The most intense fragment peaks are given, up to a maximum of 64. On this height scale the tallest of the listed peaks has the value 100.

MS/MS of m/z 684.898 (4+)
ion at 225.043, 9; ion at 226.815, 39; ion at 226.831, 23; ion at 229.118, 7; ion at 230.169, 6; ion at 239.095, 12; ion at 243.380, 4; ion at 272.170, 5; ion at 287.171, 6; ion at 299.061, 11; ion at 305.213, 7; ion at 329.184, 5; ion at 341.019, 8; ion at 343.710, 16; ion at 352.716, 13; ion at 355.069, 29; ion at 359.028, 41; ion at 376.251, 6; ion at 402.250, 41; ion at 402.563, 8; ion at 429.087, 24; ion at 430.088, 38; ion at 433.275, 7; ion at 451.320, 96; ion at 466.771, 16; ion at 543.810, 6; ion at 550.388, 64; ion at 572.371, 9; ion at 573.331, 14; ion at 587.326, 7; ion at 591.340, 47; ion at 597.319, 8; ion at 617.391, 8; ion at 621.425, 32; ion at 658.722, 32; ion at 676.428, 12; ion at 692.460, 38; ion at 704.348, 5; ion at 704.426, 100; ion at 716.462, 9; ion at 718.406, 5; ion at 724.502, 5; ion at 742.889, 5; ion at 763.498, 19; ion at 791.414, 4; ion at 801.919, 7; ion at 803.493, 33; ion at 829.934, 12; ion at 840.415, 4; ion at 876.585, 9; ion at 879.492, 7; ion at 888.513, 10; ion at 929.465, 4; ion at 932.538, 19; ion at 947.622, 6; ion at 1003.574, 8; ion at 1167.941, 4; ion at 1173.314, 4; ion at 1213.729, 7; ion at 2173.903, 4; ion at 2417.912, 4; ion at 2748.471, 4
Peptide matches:
* (+304.21)-AGGTIVEATSGNTGVGLALAAAVK(+304.21) (prob. 99%)
Mods: a TMTpro tag on the N-terminus and a TMTpro tag on K24
Molecular formula: C107[13C]14H208N28[15N]4O38
Cleavages seen: 14 of 23
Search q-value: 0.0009
From protein: Cystathionine beta-synthase (Bd3796, Q6MGX3)
Position in protein: 64-87
Organism: Bdellovibrio bacteriovorus
Neutral mass: 2735.563 Da
Order not shown by the fragments: G3-T4, T9-L17
Fragment ions: 704.426 = b5+, 451.320 = y1+, 550.388 = y2+, 591.340 = b4+, 692.460 = y4+, 803.493 = b6+, 621.425 = y3+, 932.538 = b7+, 763.498 = y5+, 573.331 = b4-H2O+, 676.428 = a5+, 876.585 = y6+, 1003.574 = b8+, 229.118 = int. VE, 433.275 = b2+, 305.213 = cleaved tag, 947.622 = y7+, 376.251 = b1+, 329.184 = int. GGTI

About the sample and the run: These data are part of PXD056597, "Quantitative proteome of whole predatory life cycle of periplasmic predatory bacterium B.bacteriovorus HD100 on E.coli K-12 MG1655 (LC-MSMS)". The sample comes from Bdellovibrio bacteriovorus HD100. Sample conditions: strain: HD100 and K-12 MG1655; material: cell pellet; genotype: wild type; medium: Ca/HEPES buffer. For digestion, trypsin was used. These spectra were measured on Orbitrap Fusion Lumos.